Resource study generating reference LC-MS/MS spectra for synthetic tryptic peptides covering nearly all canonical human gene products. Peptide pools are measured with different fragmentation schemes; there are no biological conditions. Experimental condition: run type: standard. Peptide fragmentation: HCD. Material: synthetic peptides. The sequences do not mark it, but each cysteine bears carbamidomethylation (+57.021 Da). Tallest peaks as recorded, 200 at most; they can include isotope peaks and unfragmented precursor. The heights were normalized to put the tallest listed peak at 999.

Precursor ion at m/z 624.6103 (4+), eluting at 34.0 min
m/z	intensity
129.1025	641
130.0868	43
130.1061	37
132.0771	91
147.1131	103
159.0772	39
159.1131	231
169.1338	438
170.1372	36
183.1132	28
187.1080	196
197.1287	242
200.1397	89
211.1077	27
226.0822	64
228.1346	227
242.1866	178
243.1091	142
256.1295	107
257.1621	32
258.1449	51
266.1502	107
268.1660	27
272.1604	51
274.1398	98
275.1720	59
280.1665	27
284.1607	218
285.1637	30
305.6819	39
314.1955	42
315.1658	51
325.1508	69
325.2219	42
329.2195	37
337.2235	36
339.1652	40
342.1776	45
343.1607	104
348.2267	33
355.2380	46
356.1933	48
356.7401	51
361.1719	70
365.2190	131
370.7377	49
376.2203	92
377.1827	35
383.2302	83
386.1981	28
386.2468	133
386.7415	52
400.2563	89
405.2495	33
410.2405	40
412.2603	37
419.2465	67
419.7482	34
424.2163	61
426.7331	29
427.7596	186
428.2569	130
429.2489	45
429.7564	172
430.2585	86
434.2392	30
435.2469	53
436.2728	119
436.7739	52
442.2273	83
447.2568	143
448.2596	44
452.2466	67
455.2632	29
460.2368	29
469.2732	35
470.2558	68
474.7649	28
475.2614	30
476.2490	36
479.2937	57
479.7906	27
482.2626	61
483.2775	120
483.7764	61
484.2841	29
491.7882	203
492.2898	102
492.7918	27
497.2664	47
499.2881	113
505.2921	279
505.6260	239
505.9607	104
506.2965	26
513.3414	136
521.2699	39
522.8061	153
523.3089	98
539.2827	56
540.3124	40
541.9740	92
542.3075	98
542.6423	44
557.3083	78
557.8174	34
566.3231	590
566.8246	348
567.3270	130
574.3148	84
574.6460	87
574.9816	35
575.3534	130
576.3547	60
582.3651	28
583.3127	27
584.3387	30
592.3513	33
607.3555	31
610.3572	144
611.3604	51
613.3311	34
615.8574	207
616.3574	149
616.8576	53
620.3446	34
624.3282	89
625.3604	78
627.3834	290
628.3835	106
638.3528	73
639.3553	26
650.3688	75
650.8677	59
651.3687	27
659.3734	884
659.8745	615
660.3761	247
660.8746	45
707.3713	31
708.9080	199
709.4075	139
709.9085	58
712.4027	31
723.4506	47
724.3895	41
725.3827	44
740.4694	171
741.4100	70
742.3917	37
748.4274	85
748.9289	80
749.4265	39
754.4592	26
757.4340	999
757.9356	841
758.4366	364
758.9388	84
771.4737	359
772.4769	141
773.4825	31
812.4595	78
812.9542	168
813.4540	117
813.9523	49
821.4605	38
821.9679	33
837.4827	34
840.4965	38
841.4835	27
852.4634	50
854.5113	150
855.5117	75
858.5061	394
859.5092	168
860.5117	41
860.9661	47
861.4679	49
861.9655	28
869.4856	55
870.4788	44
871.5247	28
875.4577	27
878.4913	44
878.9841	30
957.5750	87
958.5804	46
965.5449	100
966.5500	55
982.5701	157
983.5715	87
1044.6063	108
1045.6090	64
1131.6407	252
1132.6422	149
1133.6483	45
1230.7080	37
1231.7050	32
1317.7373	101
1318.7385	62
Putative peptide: LKSALNLNQPVSVSSVSPVKATQK
Reliability: confident
Molecular formula: C109H191N31O35
Matched intensity: 82%
Bonds covered: 21 of 23
Residues the ladder does not order: L1-K2, P18-V19
Assignments: y_1 +K 147.1131 | y_2 +Q 275.1720 | y_3 +T 376.2203 | y_4 +A 447.2568 | y_5 +K 575.3534 | y_7 +PV 771.4737 | y_8 +S 858.5061 | y_8^2 429.7564 | y_9 +V 957.5750 | y_9^2 479.2937 | y_10 +S 1044.6063 | y_10^2 522.8061 | y_11 +S 1131.6407 | y_11^2 566.3231 | y_12 +V 1230.7080 | y_12^2 615.8574 | y_13 +S 1317.7373 | y_13^2 659.3734 | y_14^2 +V 708.9080 | y_15^2 +P 757.4340 | y_15^3 505.2921 | y_16^2 +Q 821.4605 | y_17^2 +N 878.4913 | b_2 +LK 242.1866 | b_3 +S 329.2195 | b_4 +A 400.2563 | b_5 +L 513.3414 | b_6 +N 627.3834 | b_6^2 314.1955 | b_7 +L 740.4694 | b_7^2 370.7377 | b_8 +N 854.5113 | b_8^2 427.7596 | b_9 +Q 982.5701 | b_9^2 491.7882 | b_10^2 +P 540.3124 | y_1-18 129.1025 | y_1-17 130.0868 | y_2-18 257.1621 | y_2-17 258.1449 | y_4-18 429.2489 | y_8-18 840.4965 | y_8-17 841.4835 | y_13-18^2 650.3688 | y_15-18^2 748.4274 | y_16-18^2 812.4595 | y_16-17^2 812.9542 | y_17-18^2 869.4856 | b_4-17 383.2302 | b_6-17 610.3572 | b_6-17^2 305.6819 | b_8-17 837.4827 | b_8-17^2 419.2465 | b_9-17 965.5449 | b_9-17^2 483.2775 | int SA 159.0772 | int VS-28 159.1131 | int PV-28 169.1338 | int VS 187.1080 | int PV 197.1287 | int KA 200.1397 | int LN 228.1346 | int NQ 243.1091 | int SVS-18 256.1295 | int PVS-18 266.1502 | int SAL 272.1604 | int SVS 274.1398 | int PVS 284.1607 | int PVK 325.2219 | int NLN 342.1776 | int LNQ 356.1933 | int SVSS 361.1719 | int LNLN 455.2632 | y_1-18 M+1 130.1061 | int PV-28 M+1 170.1372 | int PVS M+1 285.1637 | b_8-17^2 M+1 419.7482 | b_8^2 M+1 428.2569 | y_8^2 M+1 430.2585 | y_4 M+1 448.2596 | y_9^2 M+1 479.7906 | b_9-17^2 M+1 483.7764 | b_9^2 M+1 492.2898 | b_9^2 M+2 492.7918 | y_15^3 M+1 505.6260 | y_15^3 M+2 505.9607 | y_15^3 M+3 506.2965 | y_10^2 M+1 523.3089 | y_11^2 M+1 566.8246 | y_11^2 M+2 567.3270 | y_5 M+1 576.3547 | b_6-17 M+1 611.3604 | y_12^2 M+1 616.3574 | y_12^2 M+2 616.8576 | b_6 M+1 628.3835 | y_13-18^2 M+1 650.8677 | y_13-18^2 M+2 651.3687 | y_13^2 M+1 659.8745 | y_13^2 M+2 660.3761 | y_13^2 M+3 660.8746 | y_14^2 M+1 709.4075 | y_14^2 M+2 709.9085 | y_15-18^2 M+1 748.9289 | y_15-18^2 M+2 749.4265 | y_15^2 M+1 757.9356 | y_15^2 M+2 758.4366 | y_15^2 M+3 758.9388 | y_7 M+1 772.4769 | y_7 M+2 773.4825 | y_16-17^2 M+1 813.4540 | y_16-17^2 M+2 813.9523 | y_16^2 M+1 821.9679 | b_8 M+1 855.5117 | y_8 M+1 859.5092 | y_8 M+2 860.5117 | y_9 M+1 958.5804 | b_9-17 M+1 966.5500 | b_9 M+1 983.5715 | y_10 M+1 1045.6090 | y_11 M+1 1132.6422 | y_11 M+2 1133.6483 | y_12 M+1 1231.7050 | y_13 M+1 1318.7385